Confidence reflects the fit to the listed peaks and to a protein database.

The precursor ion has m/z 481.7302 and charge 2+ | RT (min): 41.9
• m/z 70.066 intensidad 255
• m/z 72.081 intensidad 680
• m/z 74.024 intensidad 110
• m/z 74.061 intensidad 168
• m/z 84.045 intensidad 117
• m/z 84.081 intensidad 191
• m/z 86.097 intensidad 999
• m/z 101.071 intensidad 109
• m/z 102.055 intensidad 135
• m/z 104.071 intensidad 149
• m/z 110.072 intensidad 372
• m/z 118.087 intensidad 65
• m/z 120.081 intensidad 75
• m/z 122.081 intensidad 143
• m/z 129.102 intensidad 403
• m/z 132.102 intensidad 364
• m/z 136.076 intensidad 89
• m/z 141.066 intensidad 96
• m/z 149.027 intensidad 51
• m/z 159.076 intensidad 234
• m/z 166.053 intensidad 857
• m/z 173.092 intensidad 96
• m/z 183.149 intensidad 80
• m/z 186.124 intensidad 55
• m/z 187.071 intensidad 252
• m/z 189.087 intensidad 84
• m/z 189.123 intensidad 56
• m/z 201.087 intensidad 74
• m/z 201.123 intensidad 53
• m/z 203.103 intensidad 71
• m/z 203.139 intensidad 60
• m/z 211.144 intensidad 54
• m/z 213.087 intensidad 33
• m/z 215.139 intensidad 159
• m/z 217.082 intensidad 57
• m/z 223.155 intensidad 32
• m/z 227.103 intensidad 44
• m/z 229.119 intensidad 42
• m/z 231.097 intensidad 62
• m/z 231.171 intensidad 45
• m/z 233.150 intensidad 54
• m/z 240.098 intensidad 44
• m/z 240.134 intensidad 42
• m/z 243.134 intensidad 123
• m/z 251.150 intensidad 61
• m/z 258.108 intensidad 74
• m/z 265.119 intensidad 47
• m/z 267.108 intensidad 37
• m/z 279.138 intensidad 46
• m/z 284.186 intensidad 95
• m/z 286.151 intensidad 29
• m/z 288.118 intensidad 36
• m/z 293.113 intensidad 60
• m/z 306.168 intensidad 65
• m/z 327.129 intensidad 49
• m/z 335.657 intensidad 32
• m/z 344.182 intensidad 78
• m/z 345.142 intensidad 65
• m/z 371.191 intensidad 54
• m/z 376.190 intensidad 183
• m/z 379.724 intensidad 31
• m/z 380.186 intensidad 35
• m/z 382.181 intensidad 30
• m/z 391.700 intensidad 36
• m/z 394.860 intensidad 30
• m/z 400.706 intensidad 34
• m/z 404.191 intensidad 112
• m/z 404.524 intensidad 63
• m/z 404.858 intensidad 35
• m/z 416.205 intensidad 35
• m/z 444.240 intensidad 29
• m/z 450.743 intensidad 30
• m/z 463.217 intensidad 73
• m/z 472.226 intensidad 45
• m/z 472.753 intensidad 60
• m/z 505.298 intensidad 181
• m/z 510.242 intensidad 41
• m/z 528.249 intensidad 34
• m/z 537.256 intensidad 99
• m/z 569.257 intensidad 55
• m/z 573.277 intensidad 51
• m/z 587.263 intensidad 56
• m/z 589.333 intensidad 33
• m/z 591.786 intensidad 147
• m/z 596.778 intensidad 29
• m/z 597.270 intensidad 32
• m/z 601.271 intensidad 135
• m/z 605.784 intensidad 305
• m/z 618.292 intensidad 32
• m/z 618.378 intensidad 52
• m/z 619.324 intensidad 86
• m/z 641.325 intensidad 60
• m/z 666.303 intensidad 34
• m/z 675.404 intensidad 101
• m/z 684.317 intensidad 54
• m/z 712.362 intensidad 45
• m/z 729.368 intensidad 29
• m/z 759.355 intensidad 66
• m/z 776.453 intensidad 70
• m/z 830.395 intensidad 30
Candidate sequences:
* IEQESPIM[+15.9949]	high, 99%
Modifications: oxidation on M8 | Error: +3.3 ppm | Intensity explained: 30% | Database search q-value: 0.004 | Order not shown by the fragments: I1-E2
Interpreted peaks: L/I immonium (86.097), y1 (166.053), P immonium (70.066), y3 (376.190), a2 (215.139), E immonium (102.055), b2 (243.134), E-H2O immonium (84.045), Q immonium (101.071), y4 (463.217), b5 (587.263), b5-H2O (569.257), b6 (684.317), b3 (371.191), y2 (279.138), b6-H2O (666.303)
Probable co-eluting peptide: GETGLGKSTL, 2+, precursor 481.76. Ions: y1 (132.102), b2 (187.071), y2 (233.150), b3 (288.118), b4 (345.142), y5 (505.298), y6 (618.378), y7 (675.404), y8 (776.453)

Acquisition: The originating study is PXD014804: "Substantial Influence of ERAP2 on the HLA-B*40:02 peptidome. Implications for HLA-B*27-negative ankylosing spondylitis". Biological source: Homo sapiens. Conditions of this sample: strain: HMy2.C1R transfected with HLA-B*40:02; material: B lymphoblastoid cells; extract: HLA class I-bound peptides (W6/32 immunoaffinity, acid elution). The spectra come from peptides that were not subjected to protease digestion. MS instrument: Q Exactive | fragmentation: HCD.